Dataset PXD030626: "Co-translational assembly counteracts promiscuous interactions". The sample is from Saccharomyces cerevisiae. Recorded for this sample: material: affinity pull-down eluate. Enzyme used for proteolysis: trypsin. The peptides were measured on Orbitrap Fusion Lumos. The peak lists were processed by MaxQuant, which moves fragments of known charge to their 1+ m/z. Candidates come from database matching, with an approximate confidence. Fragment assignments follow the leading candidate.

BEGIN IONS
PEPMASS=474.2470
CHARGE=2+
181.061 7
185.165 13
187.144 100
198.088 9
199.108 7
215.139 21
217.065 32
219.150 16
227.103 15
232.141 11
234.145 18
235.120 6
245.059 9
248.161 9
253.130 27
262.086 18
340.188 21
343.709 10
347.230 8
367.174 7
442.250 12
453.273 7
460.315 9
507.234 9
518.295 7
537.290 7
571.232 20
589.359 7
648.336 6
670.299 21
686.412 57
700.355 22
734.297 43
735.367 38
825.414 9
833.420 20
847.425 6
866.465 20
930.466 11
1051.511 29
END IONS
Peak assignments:
234.145 y2
347.230 y3
460.315 y4
589.359 y5
686.412 y6
343.709 y6^2+
262.086 b2
198.088 b2-CH4SO
245.059 b2-NH3
442.250 p-CH4SO^2+
Plausible peptides:
1) M[+15.9949]NPEIISK (confidence 99%)
Formula: C40H70N10O14S | Matched intensity: 22% | Bonds covered: 5 of 7 | Source protein: Transcription elongation factor SPT5 (SPT5, P27692) | Location: 771-778 | Protein's organism: Saccharomyces cerevisiae | Neutral mass: 946.479 Da